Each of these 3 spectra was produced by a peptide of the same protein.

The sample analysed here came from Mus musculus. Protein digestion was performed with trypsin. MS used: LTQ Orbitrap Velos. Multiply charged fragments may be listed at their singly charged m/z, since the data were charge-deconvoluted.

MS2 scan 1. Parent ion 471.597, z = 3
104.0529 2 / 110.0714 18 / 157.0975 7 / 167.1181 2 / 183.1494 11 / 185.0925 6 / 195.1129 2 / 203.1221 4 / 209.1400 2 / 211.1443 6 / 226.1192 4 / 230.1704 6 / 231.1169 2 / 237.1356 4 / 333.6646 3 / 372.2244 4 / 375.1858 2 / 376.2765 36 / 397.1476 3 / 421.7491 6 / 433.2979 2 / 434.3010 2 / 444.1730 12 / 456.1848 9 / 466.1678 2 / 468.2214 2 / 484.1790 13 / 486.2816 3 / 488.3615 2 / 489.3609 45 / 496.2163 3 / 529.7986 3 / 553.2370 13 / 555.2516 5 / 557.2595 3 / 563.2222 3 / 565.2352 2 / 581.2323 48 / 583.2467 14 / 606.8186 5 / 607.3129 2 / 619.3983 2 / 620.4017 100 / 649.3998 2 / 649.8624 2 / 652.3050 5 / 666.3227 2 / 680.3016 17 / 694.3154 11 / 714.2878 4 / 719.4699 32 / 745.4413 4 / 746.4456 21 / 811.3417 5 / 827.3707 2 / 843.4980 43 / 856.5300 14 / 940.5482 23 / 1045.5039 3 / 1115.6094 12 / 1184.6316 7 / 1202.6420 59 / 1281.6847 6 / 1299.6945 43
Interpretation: LPSGSDHVMLK[+229.1629]
How sure: high, 99%
Marked peaks: 376.2765 = y1, 489.3609 = y2, 620.4017 = y3, 719.4699 = y4, 856.5300 = y5, 486.2816 = y6^2, 529.7986 = y7^2, 1115.6094 = y8, 1202.6420 = y9, 1299.6945 = y10, 211.1443 = b2, 557.2595 = b6, 694.3154 = b7, 1184.6316 = y9-18, 1281.6847 = y10-18, 183.1494 = a2, 666.3227 = a7, 157.0975 = internal PS-28, 185.0925 = internal PS, 203.1221 = internal VM-28, 209.1400 = internal HV-28, 231.1169 = internal VM, 237.1356 = internal HV, 397.1476 = internal GSDH, 444.1730 = internal PSGSD, 581.2323 = internal PSGSDH, 104.0529 = immonium M, 110.0714 = immonium H, 230.1704 = intact tag

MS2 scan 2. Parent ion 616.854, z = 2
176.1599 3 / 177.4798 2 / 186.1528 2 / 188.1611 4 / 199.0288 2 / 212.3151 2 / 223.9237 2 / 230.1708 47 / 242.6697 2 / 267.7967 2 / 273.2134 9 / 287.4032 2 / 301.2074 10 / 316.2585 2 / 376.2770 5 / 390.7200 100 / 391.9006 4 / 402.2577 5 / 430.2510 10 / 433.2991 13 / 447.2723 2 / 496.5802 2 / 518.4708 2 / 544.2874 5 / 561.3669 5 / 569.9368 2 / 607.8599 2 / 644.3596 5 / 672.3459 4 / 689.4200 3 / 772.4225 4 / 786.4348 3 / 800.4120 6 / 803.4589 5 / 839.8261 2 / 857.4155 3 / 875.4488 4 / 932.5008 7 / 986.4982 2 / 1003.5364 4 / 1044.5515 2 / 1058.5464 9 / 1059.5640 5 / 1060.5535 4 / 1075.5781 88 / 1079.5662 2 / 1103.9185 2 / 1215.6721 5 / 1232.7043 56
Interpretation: [+229.1629]-AENQQGK[+229.1629]
How sure: high, 99%
Marked peaks: 376.2770 = y1, 433.2991 = y2, 689.4200 = y4, 803.4589 = y5, 932.5008 = y6, 301.2074 = b1, 430.2510 = b2, 544.2874 = b3, 672.3459 = b4, 800.4120 = b5, 786.4348 = y5-17, 273.2134 = a1, 402.2577 = a2, 644.3596 = a4, 1232.7043 = p, 230.1708 = intact tag

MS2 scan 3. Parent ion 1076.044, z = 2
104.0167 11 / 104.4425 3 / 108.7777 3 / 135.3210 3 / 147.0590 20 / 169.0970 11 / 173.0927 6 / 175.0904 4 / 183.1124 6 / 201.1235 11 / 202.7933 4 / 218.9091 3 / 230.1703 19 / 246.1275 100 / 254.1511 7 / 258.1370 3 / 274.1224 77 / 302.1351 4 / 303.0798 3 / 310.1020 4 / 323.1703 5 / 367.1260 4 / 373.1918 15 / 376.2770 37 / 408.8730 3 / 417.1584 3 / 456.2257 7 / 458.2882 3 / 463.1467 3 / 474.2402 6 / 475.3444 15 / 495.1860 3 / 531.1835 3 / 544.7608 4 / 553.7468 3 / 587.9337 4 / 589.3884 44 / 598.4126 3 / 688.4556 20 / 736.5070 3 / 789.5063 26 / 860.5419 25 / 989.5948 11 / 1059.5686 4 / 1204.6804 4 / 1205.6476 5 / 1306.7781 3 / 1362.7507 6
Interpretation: C[+71.0371]VVTAEDGTQSEATVNVK[+229.1629]
How sure: high, 99%
Marked peaks: 376.2770 = y1, 475.3444 = y2, 589.3884 = y3, 688.4556 = y4, 789.5063 = y5, 860.5419 = y6, 989.5948 = y7, 1204.6804 = y9, 1362.7507 = y11, 274.1224 = b2, 373.1918 = b3, 474.2402 = b4, 456.2257 = b4-18, 147.0590 = a1, 246.1275 = a2, 173.0927 = internal TA, 183.1124 = internal VT-18, 201.1235 = internal VT, 302.1351 = internal TAE, 230.1703 = intact tag

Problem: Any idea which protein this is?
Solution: Neural cell adhesion molecule 1 (Ncam1, P13595).

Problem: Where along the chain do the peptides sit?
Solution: CVVTAEDGTQSEATVNVK (96-113), LPSGSDHVMLK (652-662), AENQQGK (676-682).

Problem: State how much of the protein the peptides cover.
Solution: 3% of the protein: 36 of 1115 residues.